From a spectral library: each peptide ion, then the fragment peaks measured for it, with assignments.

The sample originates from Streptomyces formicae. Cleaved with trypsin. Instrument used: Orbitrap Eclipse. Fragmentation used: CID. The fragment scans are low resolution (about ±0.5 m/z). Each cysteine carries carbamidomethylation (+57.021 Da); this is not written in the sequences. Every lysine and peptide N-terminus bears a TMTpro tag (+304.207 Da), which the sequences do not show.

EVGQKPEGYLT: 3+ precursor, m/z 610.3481
233.13 5 y2
355.11 4
434.21 2 b1
447.05 2
478.82 3
523.67 6
524.22 2
533.15 46 b2
534.14 3 b2 iso1
556.32 5 y7++
560.28 3
561.50 3
566.85 2
570.25 3
570.80 77
571.46 3
574.76 4
575.23 11
575.85 100 b5++
576.39 22
576.89 3
583.64 2
584.06 5
585.57 3
589.12 3
589.59 5
598.30 3
598.72 3
601.34 5
661.37 7
679.40 32 y6
680.42 10 y6 iso1
688.95 5 b7++
689.47 3
717.47 7 b8++
717.86 3
718.33 2
798.99 45 b9++
799.52 23
855.42 2
Conf.: 99%

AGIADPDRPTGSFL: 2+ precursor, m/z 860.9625
376.32 2 b1
433.29 2 b2
546.39 4 b3
617.41 3 b4
721.87 2
731.49 3
732.45 84 b5
733.41 7 b5 iso1
777.45 16 y7
778.40 2 y7 iso1
795.52 5 b13++
804.51 7
808.61 9
812.44 2 b6-NH3
820.72 3
825.83 3
826.41 2
834.50 2
835.00 2
839.91 4
842.77 2
852.04 3 precursor-H2O++
944.57 14 b7
971.49 2 y9-H2O
989.51 100 y9
990.52 17 y9 iso1
1030.64 2
1083.66 2 b8-NH3
1100.60 2 b8
1104.56 2 y10
1175.61 4 y11
1345.68 5 y13
1346.72 2 y13 iso1
1491.76 2
1559.79 2
1560.82 6
1563.83 5
1564.70 3
1565.78 6
1566.84 6
Conf.: 99%

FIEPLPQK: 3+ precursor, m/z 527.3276
312.16 2
330.23 2
338.26 5
338.76 100 y3++
339.24 22
396.21 7
396.78 2
405.25 3
406.20 7
425.25 2
438.78 2
439.27 3
443.95 14 y5++ or b5-H2O++
448.25 3
451.32 16 y1
452.24 6
452.77 8 b5++
453.30 3
489.18 2
490.23 2
492.37 3 b6-H2O++
509.30 9
518.34 11
518.87 4
564.41 3
565.39 3
566.23 2
567.25 2
579.36 2 y2
585.27 2
588.39 2
603.27 3
676.50 11 y3
677.45 3 y3 iso1
680.46 2
694.46 8 b3
714.83 2
904.21 3
904.60 39 b5
905.58 12 b5 iso1
Conf.: 99%

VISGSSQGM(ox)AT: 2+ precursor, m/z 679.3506
404.31 7 b1
510.77 8
517.43 16 b2
574.32 6
575.38 5
584.31 34
584.88 5
604.49 5 b3
606.20 28
610.27 4 y6
610.78 8
619.83 47
620.41 6
626.87 5
635.38 5
642.46 25
643.02 18
644.47 71
647.36 6
648.53 5
651.51 5
652.36 4
652.91 8
653.38 10
658.12 4
661.47 52 b4
662.39 3 b4 iso1
667.86 4
670.01 4
670.40 100 precursor-H2O++
731.98 5
748.53 7 b5
835.51 6 b6
841.40 9 y9
931.49 6
939.97 6
941.05 5
954.48 6 y10
963.61 12 b7
1167.70 4 b9
Conf.: 99%